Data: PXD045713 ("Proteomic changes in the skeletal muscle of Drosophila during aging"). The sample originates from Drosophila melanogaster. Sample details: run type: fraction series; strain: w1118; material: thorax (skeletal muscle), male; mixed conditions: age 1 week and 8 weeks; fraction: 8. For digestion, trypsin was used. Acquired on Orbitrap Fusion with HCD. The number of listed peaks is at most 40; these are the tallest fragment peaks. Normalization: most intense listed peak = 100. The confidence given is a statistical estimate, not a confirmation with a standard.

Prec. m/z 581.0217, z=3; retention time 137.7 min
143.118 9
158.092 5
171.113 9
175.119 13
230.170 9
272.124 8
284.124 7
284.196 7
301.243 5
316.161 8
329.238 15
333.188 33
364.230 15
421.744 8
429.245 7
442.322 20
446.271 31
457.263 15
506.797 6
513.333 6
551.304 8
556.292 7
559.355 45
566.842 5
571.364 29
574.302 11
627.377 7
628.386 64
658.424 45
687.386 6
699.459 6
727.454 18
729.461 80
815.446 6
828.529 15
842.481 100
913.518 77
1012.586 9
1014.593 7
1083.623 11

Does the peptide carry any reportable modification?
Yes, namely a TMT 6/10/11-plex tag on the N-terminus.

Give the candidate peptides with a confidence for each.
- [TMT6plex]-VIEGVDAVAVILGTR, 99%

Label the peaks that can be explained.
int AV-CO = 143.118, y1-NH3 = 158.092, int AV = 171.113, y1 = 175.119, intact tag = 230.170, int GVD = 272.124, int AVI = 284.196, a1 = 301.243, y3-NH3 = 316.161, b1 = 329.238, y3 = 333.188, y4-NH3 = 429.245, b2 = 442.322, y4 = 446.271, y5 = 559.355, b3 = 571.364, b4 = 628.386, y6 = 658.424, a5 = 699.459, b5 = 727.454, y7 = 729.461, y8 = 828.529, b6 = 842.481, b7 = 913.518, b8 = 1012.586, y10 = 1014.593, b9 = 1083.623